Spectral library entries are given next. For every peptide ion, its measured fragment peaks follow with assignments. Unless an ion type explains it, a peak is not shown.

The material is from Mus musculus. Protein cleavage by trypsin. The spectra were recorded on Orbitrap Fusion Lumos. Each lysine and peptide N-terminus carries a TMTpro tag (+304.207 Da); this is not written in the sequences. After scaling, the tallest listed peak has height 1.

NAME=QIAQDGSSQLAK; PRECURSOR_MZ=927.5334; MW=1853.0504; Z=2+
m/e;relative abundance;label
305.214;0.416;cleaved tag
405.278;0.202;a1
433.273;1.000;b1
451.319;0.531;y1
518.362;0.136;a2
522.357;0.465;y2
546.357;0.569;b2
617.393;0.345;b3
635.441;0.268;y3
745.452;0.237;b4
763.498;0.095;y4
850.533;0.112;y5
860.480;0.484;b5
917.500;0.101;b6
919.022;0.114;p-17^2
994.584;0.466;y7
1004.533;0.149;b7
1091.559;0.101;b8
1109.606;0.175;y8
1201.613;0.073;b9-18
1219.620;0.193;b9
1237.665;0.107;y9
1308.712;0.156;y10
1332.710;0.217;b10
1386.722;0.057;b11-17
1403.741;0.133;b11
1421.782;0.091;y11
$$$$
Confidence in the match: 0.99

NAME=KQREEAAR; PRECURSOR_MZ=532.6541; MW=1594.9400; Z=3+
m/e;relative abundance;label
112.087;0.106;imm R-17
157.108;0.096;y1-18
175.119;1.000;y1
229.130;0.033;y2-17
246.156;0.053;y2
305.214;0.068;cleaved tag
317.193;0.433;y3
428.224;0.033;y4-18
430.221;0.030;y7^2
446.235;0.302;y4
526.648;0.122;p-18^3
557.267;0.066;y5-18
567.349;0.050;b4-17^2
575.277;0.144;y5
631.866;0.082;b5-17^2
842.407;0.055;y7-17
859.437;0.031;y7
1021.677;0.045;b3
1122.724;0.050;a4
1150.717;0.044;b4
1322.798;0.082;a6
1333.764;0.066;b6-17
1350.789;0.196;b6
$$$$
Confidence in the match: 0.99

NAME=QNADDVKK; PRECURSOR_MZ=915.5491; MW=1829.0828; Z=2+
m/e;relative abundance;label
305.214;0.526;cleaved tag
405.278;0.106;a1
433.273;0.486;b1
451.320;0.512;y1
547.316;0.292;b2
549.362;0.098;y4^2
590.358;0.084;a3
618.354;0.190;b3
733.379;0.377;b4
831.383;0.090;b5-17
848.407;1.000;b5
883.622;0.390;y2
906.542;0.088;p-18^2
947.475;0.330;b6
982.690;0.584;y3
1097.716;0.436;y4
1212.742;0.221;y5
1283.784;0.159;y6
1351.789;0.105;a7
1379.776;0.195;b7
1397.815;0.257;y7
$$$$
Confidence in the match: 0.99

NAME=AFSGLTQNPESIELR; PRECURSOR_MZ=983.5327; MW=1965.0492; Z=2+
m/e;relative abundance;label
175.119;0.744;y1
227.103;0.184;internal-PE
288.203;0.775;y2
305.214;0.548;cleaved tag
348.256;0.532;a1
376.251;1.000;b1
495.323;0.303;a2
523.319;0.569;b2
610.353;0.231;b3
617.363;0.624;y5
667.376;0.277;b4
843.457;0.501;y7
940.466;0.263;y8-17
1123.607;0.458;b8
1356.724;0.331;y12
$$$$
Confidence in the match: 0.99